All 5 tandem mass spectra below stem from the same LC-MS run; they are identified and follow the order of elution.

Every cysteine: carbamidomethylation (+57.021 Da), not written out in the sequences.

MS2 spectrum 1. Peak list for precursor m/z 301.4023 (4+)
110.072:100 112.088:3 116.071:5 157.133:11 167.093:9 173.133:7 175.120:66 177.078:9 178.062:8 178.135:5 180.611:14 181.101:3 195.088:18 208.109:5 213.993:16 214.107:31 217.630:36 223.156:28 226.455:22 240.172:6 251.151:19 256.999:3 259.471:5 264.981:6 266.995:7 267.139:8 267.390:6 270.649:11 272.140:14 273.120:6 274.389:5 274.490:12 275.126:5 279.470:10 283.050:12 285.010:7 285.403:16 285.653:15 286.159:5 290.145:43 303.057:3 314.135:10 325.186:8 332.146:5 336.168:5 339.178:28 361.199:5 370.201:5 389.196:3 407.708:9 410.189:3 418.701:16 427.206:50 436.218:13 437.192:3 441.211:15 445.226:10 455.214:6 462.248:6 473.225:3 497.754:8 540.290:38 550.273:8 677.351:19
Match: M(ox)AIGHHIHDR [firm]
Fragment assignments: H immonium 110.07, y1 175.12, y3 427.21, y2 290.15, y4 540.29, y3(2+) 214.11, internal HI-CO 223.16, y5(2+) 339.18, y5(3+) 226.46, y5 677.35, internal HI 251.15, internal GH 195.09, prec-CH4SO(4+) 285.40, prec-CH4SO(4+) iso1 285.65, y6(3+) 272.14, y7(2+) 436.22, y4(2+) 270.65, internal GH-CO 167.09, y6(2+) 407.71, b4-CH4SO 325.19, b5-CH4SO 462.25, y2-NH3 273.12, b7(3+) 259.47, internal GHH 332.15, internal HH 275.13, R-NH3 immonium 112.09

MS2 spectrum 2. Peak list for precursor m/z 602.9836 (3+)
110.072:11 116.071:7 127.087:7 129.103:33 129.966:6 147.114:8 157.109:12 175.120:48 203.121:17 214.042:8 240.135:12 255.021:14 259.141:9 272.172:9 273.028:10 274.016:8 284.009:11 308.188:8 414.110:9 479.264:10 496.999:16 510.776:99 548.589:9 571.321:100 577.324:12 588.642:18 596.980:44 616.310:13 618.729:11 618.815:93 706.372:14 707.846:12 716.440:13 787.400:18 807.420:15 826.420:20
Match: RTVVDSEGRTETTVTR [good]
Fragment assignments: b5 571.32, y9(2+) 510.78, y11(2+) 618.82, y1 175.12, prec-H2O(3+) 596.98, b7 787.40, y7 807.42, y6 706.37, y1-H2O 157.11, b13-H2O(2+) 707.85, y5 577.32, y2-NH3 259.14

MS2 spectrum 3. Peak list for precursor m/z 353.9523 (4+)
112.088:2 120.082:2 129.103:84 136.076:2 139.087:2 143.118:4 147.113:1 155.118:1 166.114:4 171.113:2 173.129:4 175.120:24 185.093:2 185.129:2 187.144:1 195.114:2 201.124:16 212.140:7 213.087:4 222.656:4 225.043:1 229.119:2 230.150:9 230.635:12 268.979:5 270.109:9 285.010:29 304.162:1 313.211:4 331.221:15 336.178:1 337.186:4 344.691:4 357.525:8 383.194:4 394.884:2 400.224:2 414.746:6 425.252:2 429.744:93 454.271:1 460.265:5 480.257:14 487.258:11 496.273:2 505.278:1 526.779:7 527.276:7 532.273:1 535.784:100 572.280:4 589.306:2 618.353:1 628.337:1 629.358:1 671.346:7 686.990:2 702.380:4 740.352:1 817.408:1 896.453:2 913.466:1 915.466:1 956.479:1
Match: ITKPDGIVEERR [firm]
Fragment assignments: y9(2+) 535.78, y7(2+) 429.74, y1 175.12, internal VE-CO 201.12, y2 331.22, y3(2+) 230.64, y8(2+) 487.26, internal PDG 270.11, internal TK 230.15, y9(3+) 357.53, y9-NH3(2+) 527.28, y5-NH3 671.35, y9-H2O(2+) 526.78, internal TK-H2O 212.14, y3 460.27, internal PD 213.09, y5(2+) 344.69, y2(2+) 166.11, y4-NH3 572.28, internal PDGI 383.19, internal GI-CO 143.12, y2-H2O 313.21, internal PD-CO 185.09, internal VE 229.12, R-NH3 immonium 112.09, internal GI 171.11, y10(3+) 400.22, y4 589.31, a2 187.14, y8-NH3 956.48, y5-NH3(2+) 336.18

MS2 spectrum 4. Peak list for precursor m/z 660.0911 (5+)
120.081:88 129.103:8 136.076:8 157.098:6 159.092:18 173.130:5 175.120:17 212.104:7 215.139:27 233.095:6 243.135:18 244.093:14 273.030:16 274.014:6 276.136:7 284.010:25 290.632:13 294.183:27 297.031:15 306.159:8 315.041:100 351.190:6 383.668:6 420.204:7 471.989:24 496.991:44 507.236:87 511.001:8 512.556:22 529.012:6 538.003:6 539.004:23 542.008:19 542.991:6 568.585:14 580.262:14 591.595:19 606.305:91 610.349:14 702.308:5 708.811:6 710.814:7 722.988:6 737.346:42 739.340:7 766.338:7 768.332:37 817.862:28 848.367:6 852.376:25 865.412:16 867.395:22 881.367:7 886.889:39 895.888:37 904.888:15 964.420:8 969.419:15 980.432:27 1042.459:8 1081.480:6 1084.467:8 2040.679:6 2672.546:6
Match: RGHNDGEDSLTHTDVSSFQTMDQMVSNMR picked at isotope +1 [good]
Fragment assignments: y5 606.31, F immonium 120.08, y4 507.24, y6 737.35, b14(2+) 768.33, b17-H2O(2+) 895.89, b15(2+) 817.86, y8 980.43, internal LT 215.14, b16-H2O(2+) 852.38, b14(3+) 512.56, y1 175.12, y7 865.41, b18-H2O(2+) 969.42, b17(2+) 904.89, internal DQ 244.09, b5 580.26, b5(2+) 290.63, y2 306.16, b19(2+) 1042.46, b20-NH3(2+) 1084.47, internal FQ 276.14, b13(2+) 710.81, y3 420.20, b3 351.19, b7(2+) 383.67, y7-NH3 848.37, b10 1081.48, internal TM 233.10, b13-NH3(2+) 702.31

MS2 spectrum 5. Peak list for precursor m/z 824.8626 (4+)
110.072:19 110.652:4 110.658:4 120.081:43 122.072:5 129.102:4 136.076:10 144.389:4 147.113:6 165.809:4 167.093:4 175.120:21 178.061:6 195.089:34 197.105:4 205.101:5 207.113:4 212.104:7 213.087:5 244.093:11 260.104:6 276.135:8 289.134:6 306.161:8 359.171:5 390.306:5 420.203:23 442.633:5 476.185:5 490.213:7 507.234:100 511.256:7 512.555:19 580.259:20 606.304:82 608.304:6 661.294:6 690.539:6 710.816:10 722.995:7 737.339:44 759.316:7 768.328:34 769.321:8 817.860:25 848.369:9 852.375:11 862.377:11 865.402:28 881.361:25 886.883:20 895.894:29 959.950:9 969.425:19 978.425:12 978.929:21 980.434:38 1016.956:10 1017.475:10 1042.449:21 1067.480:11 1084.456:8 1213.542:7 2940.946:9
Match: RGHNDGEDSLTHTDVSSFQTMDQMVSNMR picked at isotope +1 [good]
Fragment assignments: y4 507.23, y5 606.30, y6 737.34, F immonium 120.08, y8 980.43, internal GH 195.09, b14(2+) 768.33, b17-H2O(2+) 895.89, y7 865.40, b15(2+) 817.86, b8 881.36, y3 420.20, b19(2+) 1042.45, y1 175.12, b18(2+) iso1 978.93, b5 580.26, b18-H2O(2+) 969.43, H immonium 110.07, b14(3+) 512.56, b18(2+) 978.43, b16-H2O(2+) 852.38, internal DQ 244.09, b13(2+) 710.82, y7-NH3 848.37, internal FQ 276.14, b20-NH3(2+) 1084.46, y2 306.16, b14-H2O(2+) 759.32, y4-NH3 490.21, y2-NH3 289.13, internal QM 260.10, b9-NH3(2+) 476.19, b3-H2O(2+) 167.09, b2-NH3 197.11

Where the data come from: Sample: Homo sapiens. Protease used: trypsin. The experiment used HCD for fragmentation.